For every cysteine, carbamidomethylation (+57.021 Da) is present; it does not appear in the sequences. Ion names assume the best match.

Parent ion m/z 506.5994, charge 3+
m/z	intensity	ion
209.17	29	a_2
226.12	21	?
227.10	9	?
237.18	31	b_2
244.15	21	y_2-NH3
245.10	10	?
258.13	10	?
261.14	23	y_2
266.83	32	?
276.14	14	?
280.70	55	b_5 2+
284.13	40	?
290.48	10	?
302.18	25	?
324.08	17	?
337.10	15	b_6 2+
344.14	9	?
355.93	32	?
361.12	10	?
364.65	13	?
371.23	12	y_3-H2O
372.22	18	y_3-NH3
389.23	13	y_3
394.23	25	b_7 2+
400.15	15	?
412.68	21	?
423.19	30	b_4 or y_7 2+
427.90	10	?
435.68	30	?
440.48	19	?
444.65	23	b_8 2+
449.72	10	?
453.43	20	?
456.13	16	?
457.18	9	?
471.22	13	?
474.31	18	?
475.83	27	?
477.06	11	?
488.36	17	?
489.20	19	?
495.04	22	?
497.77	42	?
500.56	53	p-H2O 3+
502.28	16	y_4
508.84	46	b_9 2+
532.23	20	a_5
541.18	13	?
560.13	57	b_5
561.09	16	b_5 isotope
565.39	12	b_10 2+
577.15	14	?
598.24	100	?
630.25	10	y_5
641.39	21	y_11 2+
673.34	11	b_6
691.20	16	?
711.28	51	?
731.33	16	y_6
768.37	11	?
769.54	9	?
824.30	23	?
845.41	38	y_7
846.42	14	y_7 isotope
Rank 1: HVADHINTQIQNK 0.99
Chemical formula: C64H104N22O21
Monoisotopic mass: 1516.7746 Da
Backbone bonds with an ion: 8 of 12
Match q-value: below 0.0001
Protein's organism: Bacillus subtilis

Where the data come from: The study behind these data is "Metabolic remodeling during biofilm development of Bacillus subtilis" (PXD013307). Sample: Bacillus subtilis subsp. subtilis NCIB 3610 = ATCC 6051 = DSM 10. Time-resolved study of metabolic remodeling during pellicle biofilm development in Bacillus subtilis, combining metabolomics, transcriptomics and proteomics. Biofilm cells were sampled at time points from 8 to 32 hours of growth; these runs are proteomic analyses of late biofilm time points. The sample: strain: NCIB 3610; material: pellicle biofilm cells; time: 32 h. The proteins had been digested by trypsin. Fragmentation mode: HCD. Low-resolution MS/MS; allow 0.5 m/z on fragment masses.